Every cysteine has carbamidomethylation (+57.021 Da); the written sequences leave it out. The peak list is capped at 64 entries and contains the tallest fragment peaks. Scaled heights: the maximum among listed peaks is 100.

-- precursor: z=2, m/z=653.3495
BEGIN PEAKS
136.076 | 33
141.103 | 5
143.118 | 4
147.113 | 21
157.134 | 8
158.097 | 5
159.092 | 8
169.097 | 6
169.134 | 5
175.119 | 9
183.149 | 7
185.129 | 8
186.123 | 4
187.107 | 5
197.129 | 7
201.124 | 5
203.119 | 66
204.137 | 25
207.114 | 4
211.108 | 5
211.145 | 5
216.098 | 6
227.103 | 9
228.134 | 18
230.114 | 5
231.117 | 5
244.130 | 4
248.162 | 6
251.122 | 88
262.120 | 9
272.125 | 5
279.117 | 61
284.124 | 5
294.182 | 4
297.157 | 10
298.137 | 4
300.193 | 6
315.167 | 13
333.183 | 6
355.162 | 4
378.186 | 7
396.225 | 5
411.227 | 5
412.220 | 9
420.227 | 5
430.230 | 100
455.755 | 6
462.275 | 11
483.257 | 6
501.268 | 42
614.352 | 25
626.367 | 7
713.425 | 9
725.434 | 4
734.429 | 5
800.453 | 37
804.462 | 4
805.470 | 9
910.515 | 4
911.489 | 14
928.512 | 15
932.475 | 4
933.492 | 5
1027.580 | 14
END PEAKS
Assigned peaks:
147.113: y1 +K
204.137: y2 +G
430.230: y4 +PE
501.268: y5 +A
614.352: y6 +I
713.425: y7 +V
800.453: y8 +S
928.512: y9 +Q
1027.580: y10 +V
279.117: b2 +FM
378.186: b3 +V
186.123: y2-H2O
187.107: y2-NH3
315.167: y3-H2O
412.220: y4-H2O
483.257: y5-H2O
911.489: y9-NH3
455.755: y9-H2O(2+)
251.122: a2
141.103: int AP-CO
157.134: int IA-CO
169.097: int AP
185.129: int IA
216.098: int QS
227.103: int PE
228.134: int VQ
231.117: int MV
284.124: int PEG
300.193: int SVI
355.162: int APEG
411.227: int IAPE
Possible sequences:
1. FMVQSVIAPEGK, probability 99%
Modifications: none; Theoretical neutral mass: 1304.6799 Da; Precursor mass error: +3.5 ppm; Bond coverage: 9 of 11; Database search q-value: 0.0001; Precursor neutral mass: 1304.684 Da; Order not shown by the fragments: F1-M2, P9-E10

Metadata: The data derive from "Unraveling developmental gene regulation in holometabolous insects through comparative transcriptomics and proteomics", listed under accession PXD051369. The sample comes from Bombyx mori. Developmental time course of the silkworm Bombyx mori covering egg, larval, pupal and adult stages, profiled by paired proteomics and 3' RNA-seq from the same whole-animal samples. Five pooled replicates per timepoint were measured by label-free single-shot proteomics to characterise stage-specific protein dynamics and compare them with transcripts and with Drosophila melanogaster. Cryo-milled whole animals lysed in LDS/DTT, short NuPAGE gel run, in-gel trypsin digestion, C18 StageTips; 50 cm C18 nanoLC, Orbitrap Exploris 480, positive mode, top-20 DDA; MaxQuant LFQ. Sample conditions: material: whole animal; time: egg, freshly laid (white); stage: egg. The proteins were cleaved with trypsin. MS instrument: Orbitrap Exploris 480 | fragmentation: HCD.